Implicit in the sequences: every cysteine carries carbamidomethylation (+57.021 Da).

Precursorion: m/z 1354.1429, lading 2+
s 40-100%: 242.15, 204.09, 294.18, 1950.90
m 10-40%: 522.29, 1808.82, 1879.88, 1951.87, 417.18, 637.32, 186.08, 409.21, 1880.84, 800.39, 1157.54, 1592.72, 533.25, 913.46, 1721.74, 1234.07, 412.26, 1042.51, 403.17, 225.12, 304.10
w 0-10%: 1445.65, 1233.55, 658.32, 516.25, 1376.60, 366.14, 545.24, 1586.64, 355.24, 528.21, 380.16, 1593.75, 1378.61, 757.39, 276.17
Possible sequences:
* IQIGMDVAASEFCKDELYDLDFK, probability 90%
Formula: C120H183N27O40S2 | Precursor mass error: +5.7 ppm | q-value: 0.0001 | Species: Dreissena polymorpha
Explained peaks: 225.12 [b_2-NH3+], 242.15 [b_2+], 276.17 [y_2-H2O+], 294.18 [y_2+], 304.10 [internal GMD], 355.24 [b_3+], 403.17 [internal GMDV], 409.21 [y_3+], 412.26 [b_4+], 417.18 [internal IGMD], 522.29 [y_4+], 637.32 [y_5+], 658.32 [b_6+], 757.39 [b_7+], 800.39 [y_6+], 913.46 [y_7+], 1042.51 [y_8+], 1157.54 [y_9+], 1233.55 [y_21++], 1445.65 [y_11+], 1592.72 [y_12+], 1721.74 [y_13+], 1808.82 [y_14+], 1879.88 [y_15+], 1950.90 [y_16+]

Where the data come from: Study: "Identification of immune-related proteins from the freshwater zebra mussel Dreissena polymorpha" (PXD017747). Source organism: Dreissena polymorpha. The protein sample was treated with trypsin for digestion. Data acquired on Q Exactive HF.